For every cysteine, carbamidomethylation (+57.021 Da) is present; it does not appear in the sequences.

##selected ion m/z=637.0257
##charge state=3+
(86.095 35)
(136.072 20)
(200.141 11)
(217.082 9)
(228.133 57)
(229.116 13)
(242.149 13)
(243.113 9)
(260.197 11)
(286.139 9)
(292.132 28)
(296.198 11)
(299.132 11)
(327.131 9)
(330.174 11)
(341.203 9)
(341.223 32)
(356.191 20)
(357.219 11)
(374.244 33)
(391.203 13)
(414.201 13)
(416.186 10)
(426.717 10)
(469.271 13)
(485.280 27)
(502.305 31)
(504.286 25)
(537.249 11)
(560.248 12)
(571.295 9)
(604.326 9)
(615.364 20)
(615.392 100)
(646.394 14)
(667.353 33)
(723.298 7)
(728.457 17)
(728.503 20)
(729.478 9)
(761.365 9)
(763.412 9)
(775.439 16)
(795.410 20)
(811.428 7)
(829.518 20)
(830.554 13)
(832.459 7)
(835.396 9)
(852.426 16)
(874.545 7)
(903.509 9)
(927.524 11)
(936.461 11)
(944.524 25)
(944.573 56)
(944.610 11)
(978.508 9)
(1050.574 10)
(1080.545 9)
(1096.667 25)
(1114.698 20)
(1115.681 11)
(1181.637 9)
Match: INIYYQGLDTILQNLK - 99%
Modifications: none; Share of listed intensity explained: 57%; Bonds covered: 13 of 15; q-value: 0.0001; Organism: Homo sapiens; Observed mass: 1908.055 Da; Order not shown by the fragments: I1-N2, L15-K16
Annotation: {"Imm-L/I": 86.095, "a_2": 200.141, "internal DT": 217.082, "b_2": 228.133, "internal QN": 243.113, "y_2": 260.197, "internal YQ": 292.132, "b_3": 341.223, "y_3-NH3": 357.219, "y_3": 374.244, "internal NIY": 391.203, "internal QGLD": 414.201, "y_4-NH3": 485.280, "y_4": 502.305, "b_4": 504.286, "y_5": 615.392, "b_5": 667.353, "y_6": 728.457, "b_6": 795.410, "y_7": 829.518, "y_14-H2O²⁺": 832.459, "b_7-NH3": 835.396, "b_7": 852.426, "y_8-NH3": 927.524, "y_8": 944.524, "b_9": 1080.545, "y_10-H2O": 1096.667}

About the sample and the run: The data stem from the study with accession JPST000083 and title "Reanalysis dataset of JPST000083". The biological material was derived from Homo sapiens. Sample details: strain: 414C2 induced pluripotent stem cell line; material: cells. Digest: trypsin. Spectra were acquired on TripleTOF 5600.